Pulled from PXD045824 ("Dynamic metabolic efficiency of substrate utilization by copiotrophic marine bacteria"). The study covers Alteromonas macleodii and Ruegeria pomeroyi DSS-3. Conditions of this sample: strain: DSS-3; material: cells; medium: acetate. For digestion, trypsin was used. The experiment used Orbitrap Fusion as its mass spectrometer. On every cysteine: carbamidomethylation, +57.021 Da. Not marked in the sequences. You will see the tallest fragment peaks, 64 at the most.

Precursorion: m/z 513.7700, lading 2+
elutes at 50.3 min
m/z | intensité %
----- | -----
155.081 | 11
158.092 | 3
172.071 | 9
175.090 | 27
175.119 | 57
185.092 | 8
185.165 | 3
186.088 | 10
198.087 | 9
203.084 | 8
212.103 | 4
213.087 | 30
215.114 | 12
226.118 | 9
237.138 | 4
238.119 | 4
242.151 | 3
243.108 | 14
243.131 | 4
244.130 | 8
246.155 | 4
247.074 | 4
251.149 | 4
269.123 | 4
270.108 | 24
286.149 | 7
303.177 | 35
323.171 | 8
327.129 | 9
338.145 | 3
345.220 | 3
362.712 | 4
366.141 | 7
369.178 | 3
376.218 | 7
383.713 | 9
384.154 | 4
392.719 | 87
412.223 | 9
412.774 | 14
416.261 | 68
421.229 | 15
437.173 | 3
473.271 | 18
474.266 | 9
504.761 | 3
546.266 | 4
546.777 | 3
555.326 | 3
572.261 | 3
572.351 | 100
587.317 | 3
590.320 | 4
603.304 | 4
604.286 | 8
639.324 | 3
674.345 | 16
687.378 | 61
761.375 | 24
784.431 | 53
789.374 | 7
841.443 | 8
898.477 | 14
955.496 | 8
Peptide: AGGGPDGVLQR
Conf.: 0.99
Modifications: none | Theoretical neutral mass: 1025.5254 Da | Explained intensity: 73% | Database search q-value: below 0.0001 | Taxon: Ruegeria pomeroyi | Order not fixed by the main ion series: G7-V8
Fragment assignments: 155.081: int GP, 158.092: a(3), 172.071: int GGG, 175.119: y(1), 185.092: int PD-CO, 186.088: b(3), 212.103: int GGP, 213.087: int PD, 215.114: a(4), 242.151: int LQ, 243.108: b(4), 269.123: int GGGP, 270.108: int GPD, 286.149: y(2)-NH3, 303.177: y(2), 327.129: int GGPD, 369.178: int PDGV, 383.713: y(7)-H2O++, 392.719: y(7)++, 412.223: y(8)-H2O++, 416.261: y(3), 421.229: y(8)++, 437.173: b(6)-H2O, 504.761: precursor-H2O++, 555.326: y(5)-NH3, 572.351: y(5), 687.378: y(6), 784.431: y(7), 898.477: y(9), 955.496: y(10)
Probably co-isolated: MKLHELSDNPGATK [z=3] - 376.218: y(4), 473.271: y(5), 587.317: y(6), 639.324: b(5), 789.374: y(8)